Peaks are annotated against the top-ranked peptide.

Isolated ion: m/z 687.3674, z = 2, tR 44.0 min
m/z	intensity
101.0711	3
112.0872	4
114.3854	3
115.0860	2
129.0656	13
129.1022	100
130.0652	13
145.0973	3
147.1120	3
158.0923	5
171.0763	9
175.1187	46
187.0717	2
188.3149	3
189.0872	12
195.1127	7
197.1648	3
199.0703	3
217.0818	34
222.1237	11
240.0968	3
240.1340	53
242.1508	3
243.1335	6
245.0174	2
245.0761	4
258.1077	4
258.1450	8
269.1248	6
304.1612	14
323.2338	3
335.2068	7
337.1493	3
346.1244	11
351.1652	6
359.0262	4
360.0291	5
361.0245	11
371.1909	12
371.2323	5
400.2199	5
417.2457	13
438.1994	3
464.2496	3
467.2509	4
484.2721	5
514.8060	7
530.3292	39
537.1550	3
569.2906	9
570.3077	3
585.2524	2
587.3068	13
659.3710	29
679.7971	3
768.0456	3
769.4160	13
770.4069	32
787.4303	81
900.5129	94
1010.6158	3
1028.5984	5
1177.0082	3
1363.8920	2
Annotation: 175.1187 -> y1 +R, 304.1612 -> y2 +E, 417.2457 -> y3 +I, 530.3292 -> y4 +L, 659.3710 -> y5 +E, 787.4303 -> y6 +Q, 900.5129 -> y7 +I, 514.8060 -> y8 2+ +K, 217.0818 -> b2 +TD, 346.1244 -> b3 +E, 587.3068 -> b5 +KI, 158.0923 -> y1-NH3, 400.2199 -> y3-NH3, 769.4160 -> y6-H2O, 770.4069 -> y6-NH3, 199.0703 -> b2-H2O, 569.2906 -> b5-H2O, 189.0872 -> a2, 240.0968 -> int QE-H2O, 240.1340 -> int EK-H2O, 242.1508 -> int IQ, 243.1335 -> int EL, 245.0761 -> int DE, 258.1077 -> int QE, 258.1450 -> int EK, 371.1909 -> int IQE, 101.0711 -> Q immonium, 112.0872 -> R-NH3 immonium
Best match: TDEKIQELIER (prob. 50%) or TDEKIQELLER (prob. 50%)
Mass alone cannot separate the I and L versions.

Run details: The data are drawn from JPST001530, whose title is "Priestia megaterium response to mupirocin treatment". The sample originates from Priestia megaterium NBRC 15308 = ATCC 14581. Sample details: strain: NBRC 15308 (ATCC 14581). Peptides were produced with trypsin as the protease. Instrument of acquisition: Q Exactive.